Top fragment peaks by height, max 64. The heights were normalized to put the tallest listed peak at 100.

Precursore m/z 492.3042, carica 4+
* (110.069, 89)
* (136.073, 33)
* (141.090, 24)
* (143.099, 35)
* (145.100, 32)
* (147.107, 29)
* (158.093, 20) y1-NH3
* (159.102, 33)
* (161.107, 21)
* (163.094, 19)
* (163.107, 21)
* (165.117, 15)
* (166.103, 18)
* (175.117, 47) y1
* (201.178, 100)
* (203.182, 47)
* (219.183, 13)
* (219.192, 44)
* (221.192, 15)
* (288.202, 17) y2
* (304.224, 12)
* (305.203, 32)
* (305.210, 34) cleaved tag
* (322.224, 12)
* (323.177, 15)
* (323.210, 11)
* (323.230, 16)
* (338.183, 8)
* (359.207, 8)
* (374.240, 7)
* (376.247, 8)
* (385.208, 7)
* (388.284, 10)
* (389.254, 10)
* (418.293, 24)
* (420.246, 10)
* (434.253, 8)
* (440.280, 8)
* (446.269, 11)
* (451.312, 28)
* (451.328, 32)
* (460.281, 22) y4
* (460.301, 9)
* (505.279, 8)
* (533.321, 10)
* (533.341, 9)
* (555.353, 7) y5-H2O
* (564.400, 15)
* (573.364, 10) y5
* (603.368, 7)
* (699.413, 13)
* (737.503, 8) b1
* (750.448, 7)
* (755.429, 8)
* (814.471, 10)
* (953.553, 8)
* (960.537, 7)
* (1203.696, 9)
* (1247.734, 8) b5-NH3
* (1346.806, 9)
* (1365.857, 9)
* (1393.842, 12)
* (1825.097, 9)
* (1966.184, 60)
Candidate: [iTRAQ8plex]-K[iTRAQ8plex]LREEELATLR (90%)
Chemical formula: C72[13C]14H152N24[15N]2O25
Calculated mass: 1965.1832 Da
Mass error: +2.3 ppm
Cleavages seen: 5 of 10
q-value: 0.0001
Measured neutral mass: 1965.188 Da

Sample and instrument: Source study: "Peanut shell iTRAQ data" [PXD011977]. Species: Arachis hypogaea. Recorded for this sample: run type: fraction series; material: shell; extract: high-pH reversed-phase peptide fraction; itraq channels: mixed treatment conditions. Proteolysis was carried out with trypsin. Acquisition instrument: TripleTOF 5600.